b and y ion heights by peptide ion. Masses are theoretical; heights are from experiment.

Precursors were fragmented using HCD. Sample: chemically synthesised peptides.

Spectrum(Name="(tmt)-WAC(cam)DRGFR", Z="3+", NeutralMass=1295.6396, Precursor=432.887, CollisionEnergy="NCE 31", peakList={175.12: (549, "y1"), 268.16: (999, "y4²⁺"), 322.19: (90, "y2"), 325.67: (100, "y5²⁺"), 379.21: (629, "y3"), 405.69: (60, "y6²⁺"), 416.25: (350, "b1"), 441.21: (250, "y7²⁺"), 459.73: (160, "b5²⁺"), 487.29: (629, "b2"), 535.31: (100, "y4"), 561.77: (410, "b7²⁺"), 647.32: (130, "b3"), 762.34: (380, "b4"), 810.37: (10, "y6"), 881.40: (30, "y7")})

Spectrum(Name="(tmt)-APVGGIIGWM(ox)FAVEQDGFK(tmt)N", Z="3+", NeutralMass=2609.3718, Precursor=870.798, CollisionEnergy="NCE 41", peakList={133.06: (30, "y1"), 301.21: (280, "b1"), 490.32: (270, "y2"), 497.33: (110, "b3"), 554.35: (70, "b4"), 611.37: (529, "b5"), 637.39: (60, "y3"), 694.41: (450, "y4"), 724.46: (999, "b6"), 837.54: (529, "b7"), 894.56: (729, "b8"), 937.49: (130, "y6"), 1066.54: (150, "y7"), 1080.64: (110, "b9"), 1165.61: (80, "y8"), 1236.64: (40, "y9")})

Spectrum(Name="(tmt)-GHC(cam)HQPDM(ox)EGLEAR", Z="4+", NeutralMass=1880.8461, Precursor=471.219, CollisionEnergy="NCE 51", peakList={175.12: (799, "y1"), 212.63: (100, "b2²⁺"), 246.16: (689, "y2"), 283.80: (30, "b5³⁺"), 287.19: (579, "b1"), 292.64: (70, "b3²⁺"), 354.50: (30, "b7³⁺"), 361.17: (290, "b4²⁺"), 375.20: (430, "y3"), 424.25: (999, "b2"), 425.20: (260, "b5²⁺"), 488.28: (160, "y4"), 531.24: (30, "b7²⁺"), 545.30: (230, "y5"), 584.28: (909, "b3"), 674.35: (50, "y6"), 721.34: (220, "b4"), 849.40: (40, "b5")})

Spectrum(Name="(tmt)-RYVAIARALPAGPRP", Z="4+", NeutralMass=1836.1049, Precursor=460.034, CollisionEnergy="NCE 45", peakList={116.07: (480, "y1"), 193.64: (428, "b1²⁺"), 249.15: (26, "y5²⁺"), 272.17: (104, "y2"), 275.17: (78, "b2²⁺"), 297.67: (117, "y6²⁺"), 324.71: (91, "b3²⁺"), 353.89: (519, "b7³⁺"), 360.22: (428, "b4²⁺"), 377.57: (117, "b8³⁺"), 386.27: (117, "b1"), 415.27: (208, "b9³⁺"), 416.77: (532, "b5²⁺"), 426.25: (428, "y4"), 447.62: (169, "b10³⁺"), 452.28: (454, "b6²⁺"), 467.78: (26, "y9²⁺"), 471.30: (130, "b11³⁺"), 490.30: (169, "b12³⁺"), 497.28: (869, "y5"), 503.30: (143, "y10²⁺"), 530.33: (156, "b7²⁺"), 549.33: (39, "b2"), 559.84: (104, "y11²⁺"), 565.85: (78, "b8²⁺"), 594.34: (999, "y6"), 622.40: (78, "b9²⁺"), 644.90: (65, "y13²⁺"), 648.40: (65, "b3"), 670.92: (39, "b10²⁺"), 706.44: (39, "b11²⁺"), 707.42: (130, "y7"), 719.44: (182, "b4"), 726.43: (78, "y14²⁺"), 734.95: (65, "b12²⁺"), 778.46: (156, "y8"), 832.52: (104, "b5"), 903.56: (78, "b6")})

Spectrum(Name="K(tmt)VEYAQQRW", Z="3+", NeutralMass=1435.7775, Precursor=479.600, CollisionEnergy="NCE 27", peakList={205.10: (90, "y1"), 293.69: (70, "b3²⁺"), 309.16: (60, "y4²⁺"), 344.68: (60, "y5²⁺"), 361.20: (110, "y2"), 375.22: (50, "b4²⁺"), 410.74: (40, "b5²⁺"), 426.21: (130, "y6²⁺"), 457.33: (839, "b2"), 489.26: (420, "y3"), 586.38: (999, "b3"), 616.85: (110, "b8²⁺"), 617.32: (689, "y4"), 688.35: (569, "y5"), 749.44: (160, "b4"), 820.48: (70, "b5"), 851.42: (400, "y6"), 980.46: (90, "y7")})

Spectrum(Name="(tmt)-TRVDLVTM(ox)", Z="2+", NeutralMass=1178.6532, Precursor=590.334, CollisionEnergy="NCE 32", peakList={166.05: (310, "y1"), 267.10: (589, "y2"), 351.21: (999, "b4²⁺"), 366.17: (30, "y3"), 407.75: (270, "b5²⁺"), 457.29: (519, "b6²⁺"), 479.25: (60, "y4"), 507.81: (679, "b7²⁺"), 701.41: (160, "b4"), 814.50: (130, "b5"), 913.57: (360, "b6"), 1014.61: (100, "b7")})

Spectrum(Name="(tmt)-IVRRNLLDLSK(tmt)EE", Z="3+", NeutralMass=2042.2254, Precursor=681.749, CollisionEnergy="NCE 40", peakList={148.06: (50, "y1"), 299.72: (30, "b3²⁺"), 343.25: (110, "b1"), 377.77: (100, "b4²⁺"), 434.79: (80, "b5²⁺"), 442.32: (50, "b2"), 491.33: (60, "b6²⁺"), 547.87: (110, "b7²⁺"), 605.39: (999, "b8²⁺"), 634.36: (60, "y3"), 705.44: (70, "b10²⁺"), 721.39: (160, "y4"), 723.41: (60, "y10²⁺"), 834.48: (509, "y5"), 949.50: (120, "y6"), 1062.59: (40, "y7"), 1175.67: (50, "y8"), 1209.76: (30, "b8"), 1289.71: (30, "y9")})

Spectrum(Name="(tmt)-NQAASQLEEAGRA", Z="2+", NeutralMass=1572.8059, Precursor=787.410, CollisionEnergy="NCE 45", peakList={246.16: (120, "y2"), 303.18: (559, "y3"), 344.21: (999, "b1"), 374.21: (659, "y4"), 472.27: (969, "b2"), 503.26: (310, "y5"), 543.31: (739, "b3"), 614.35: (519, "b4"), 632.30: (200, "y6"), 701.38: (220, "b5"), 829.44: (300, "b6"), 960.47: (140, "y9"), 1031.51: (130, "y10")})

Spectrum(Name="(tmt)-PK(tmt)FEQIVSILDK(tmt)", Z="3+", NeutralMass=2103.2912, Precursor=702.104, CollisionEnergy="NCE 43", peakList={342.74: (60, "b2²⁺"), 376.28: (609, "y1"), 416.28: (60, "b3²⁺"), 480.80: (470, "b4²⁺"), 491.30: (240, "y2"), 544.83: (999, "b5²⁺"), 601.37: (350, "b6²⁺"), 604.39: (280, "y3"), 650.91: (170, "b7²⁺"), 684.48: (30, "b2"), 694.42: (120, "b8²⁺"), 717.47: (70, "y4"), 804.50: (210, "y5"), 831.55: (20, "b3"), 903.57: (100, "y6"), 960.59: (50, "b4"), 1016.66: (30, "y7"), 1088.65: (80, "b5"), 1144.71: (20, "y8"), 1201.73: (20, "b6")})

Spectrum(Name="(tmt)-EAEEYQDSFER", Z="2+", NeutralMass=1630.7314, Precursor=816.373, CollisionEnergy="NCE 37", peakList={175.12: (529, "y1"), 304.16: (50, "y2"), 359.21: (360, "b1"), 430.25: (170, "b2"), 451.23: (50, "y3"), 538.26: (999, "y4"), 559.29: (290, "b3"), 653.29: (70, "y5"), 688.34: (559, "b4"), 781.35: (50, "y6"), 851.40: (250, "b5"), 944.41: (170, "y7"), 979.46: (120, "b6"), 1073.45: (120, "y8"), 1094.48: (350, "b7"), 1181.52: (110, "b8"), 1202.50: (70, "y9"), 1273.53: (220, "y10"), 1328.58: (30, "b9"), 1457.63: (100, "b10")})